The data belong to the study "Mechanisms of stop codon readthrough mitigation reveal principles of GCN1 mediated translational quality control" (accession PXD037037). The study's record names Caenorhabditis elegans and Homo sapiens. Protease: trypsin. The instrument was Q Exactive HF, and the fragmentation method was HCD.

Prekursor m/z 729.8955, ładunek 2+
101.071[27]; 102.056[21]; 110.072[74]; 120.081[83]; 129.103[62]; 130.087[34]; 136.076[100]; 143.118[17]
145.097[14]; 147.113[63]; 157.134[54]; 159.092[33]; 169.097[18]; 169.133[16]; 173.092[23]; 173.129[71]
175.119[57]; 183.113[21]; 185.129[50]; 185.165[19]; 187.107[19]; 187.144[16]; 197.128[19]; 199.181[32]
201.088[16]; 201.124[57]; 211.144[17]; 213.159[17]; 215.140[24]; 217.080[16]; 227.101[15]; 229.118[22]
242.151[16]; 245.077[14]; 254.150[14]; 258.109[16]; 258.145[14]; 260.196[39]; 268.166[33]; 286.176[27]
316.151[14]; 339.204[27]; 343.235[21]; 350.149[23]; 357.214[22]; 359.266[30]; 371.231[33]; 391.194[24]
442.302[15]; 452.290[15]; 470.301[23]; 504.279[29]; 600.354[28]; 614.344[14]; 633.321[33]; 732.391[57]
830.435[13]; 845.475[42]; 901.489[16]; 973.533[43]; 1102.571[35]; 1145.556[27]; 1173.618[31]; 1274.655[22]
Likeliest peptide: ALTAEQIVELSER
Probability correct: 0.99
Modifications: none | Molecular formula: C62H107N17O23 | Monoisotopic mass: 1457.7726 Da | Precursor error: +2.7 ppm | Cleavages seen: 10 of 12 | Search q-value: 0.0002 | Protein: DRBM domain-containing protein (stau-1, Q94239) | Protein's organism: Caenorhabditis elegans | Stretches of unproven order: A1-L2, S11-E12
Fragment matches:
101.071[27] [immonium Q]; 102.056[21] [immonium E]; 110.072[74] [n/a]; 120.081[83] [n/a]; 129.103[62] [n/a]; 130.087[34] [n/a]; 136.076[100] [n/a]; 143.118[17] [n/a]
145.097[14] [n/a]; 147.113[63] [n/a]; 157.134[54] [a2]; 159.092[33] [n/a]; 169.097[18] [n/a]; 169.133[16] [n/a]; 173.092[23] [n/a]; 173.129[71] [n/a]
175.119[57] [y1]; 183.113[21] [n/a]; 185.129[50] [b2]; 185.165[19] [n/a]; 187.107[19] [n/a]; 187.144[16] [n/a]; 197.128[19] [n/a]; 199.181[32] [n/a]
201.088[16] [n/a]; 201.124[57] [n/a]; 211.144[17] [n/a]; 213.159[17] [n/a]; 215.140[24] [n/a]; 217.080[16] [n/a]; 227.101[15] [n/a]; 229.118[22] [n/a]
242.151[16] [n/a]; 245.077[14] [n/a]; 254.150[14] [n/a]; 258.109[16] [n/a]; 258.145[14] [n/a]; 260.196[39] [n/a]; 268.166[33] [b3-H2O]; 286.176[27] [b3]
316.151[14] [n/a]; 339.204[27] [b4-H2O]; 343.235[21] [n/a]; 350.149[23] [n/a]; 357.214[22] [b4]; 359.266[30] [n/a]; 371.231[33] [n/a]; 391.194[24] [y3]
442.302[15] [n/a]; 452.290[15] [n/a]; 470.301[23] [n/a]; 504.279[29] [y4]; 600.354[28] [n/a]; 614.344[14] [n/a]; 633.321[33] [y5]; 732.391[57] [y6]
830.435[13] [n/a]; 845.475[42] [y7]; 901.489[16] [n/a]; 973.533[43] [y8]; 1102.571[35] [y9]; 1145.556[27] [n/a]; 1173.618[31] [y10]; 1274.655[22] [y11]